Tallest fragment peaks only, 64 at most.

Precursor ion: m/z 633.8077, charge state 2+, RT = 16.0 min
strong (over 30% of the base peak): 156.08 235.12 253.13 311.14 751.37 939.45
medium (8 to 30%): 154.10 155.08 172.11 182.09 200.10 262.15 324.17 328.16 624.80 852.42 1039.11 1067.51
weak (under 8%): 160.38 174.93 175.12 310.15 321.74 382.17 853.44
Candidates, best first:
* QAQSTPSAFSSR (prob. 0.99)
Formula: C52H83N17O20 | Calculated mass: 1265.6000 Da | Mass error: +0.6 ppm | Backbone bonds with an ion: 6 of 11 | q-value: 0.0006 | Measured neutral mass: 1265.601 Da | Order taken from the database: Q1-A2, P6-S10
Labelled peaks: {"y1+": 175.12, "y2+": 262.15, "y7+": 751.37, "y8+": 852.42, "y9+": 939.45, "y10+": 1067.51, "b2+": 200.10, "b3+": 328.16, "b2-H2O+": 182.09, "b3-H2O+": 310.15, "b3-NH3+": 311.14, "a2+": 172.11, "precursor-H2O++": 624.80}

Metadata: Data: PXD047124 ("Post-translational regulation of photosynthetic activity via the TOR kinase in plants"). The sample comes from Nicotiana benthamiana. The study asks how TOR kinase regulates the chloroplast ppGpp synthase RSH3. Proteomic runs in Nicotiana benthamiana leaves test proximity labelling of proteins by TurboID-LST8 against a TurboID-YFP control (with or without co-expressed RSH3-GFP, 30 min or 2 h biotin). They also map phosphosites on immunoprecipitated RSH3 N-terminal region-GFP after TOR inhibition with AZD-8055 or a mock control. Sample details: material: leaf; treatment: biotin labelling; time: 30 min; extract: streptavidin enrichment of biotinylated proteins. Peptides were produced with trypsin as the protease. Measured on Q Exactive (HCD).